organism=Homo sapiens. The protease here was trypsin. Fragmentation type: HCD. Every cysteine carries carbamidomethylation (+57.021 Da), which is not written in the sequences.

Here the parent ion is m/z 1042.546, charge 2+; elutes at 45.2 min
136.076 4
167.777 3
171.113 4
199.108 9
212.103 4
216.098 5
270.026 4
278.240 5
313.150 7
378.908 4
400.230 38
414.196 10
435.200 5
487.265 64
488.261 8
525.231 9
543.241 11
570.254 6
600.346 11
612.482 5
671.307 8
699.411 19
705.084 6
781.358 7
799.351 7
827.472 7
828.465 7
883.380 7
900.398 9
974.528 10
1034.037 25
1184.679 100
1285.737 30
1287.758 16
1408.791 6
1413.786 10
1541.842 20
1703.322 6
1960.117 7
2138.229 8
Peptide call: TPNTEQQTPLFQVISPQR [very strong]
Molecular formula: C91H146N26O30 | Calculated monoisotopic mass: 2083.0698 Da | Matched intensity: 82% | Cleavages seen: 13 of 17 | From protein: mRNA-decapping enzyme 1B (DCP1B, Q8IZD4) | Residues whose order the peaks leave open: T1-P2, P9-L10, P16-R18
Fragment ions:
171.113	a(2)
199.108	b(2)
212.103	int PN
216.098	int NT
313.150	b(3)
400.230	y(3)
414.196	b(4)
487.265	y(4)
525.231	b(5)-18
543.241	b(5)
570.254	int PNTEQ
600.346	y(5)
671.307	b(6)
699.411	y(6)
781.358	b(7)-18
799.351	b(7)
827.472	y(7)
883.380	b(8)-17
900.398	b(8)
974.528	y(8)
1034.037	precursor-17^2
1184.679	y(10)
1285.737	y(11)
1413.786	y(12)
1541.842	y(13)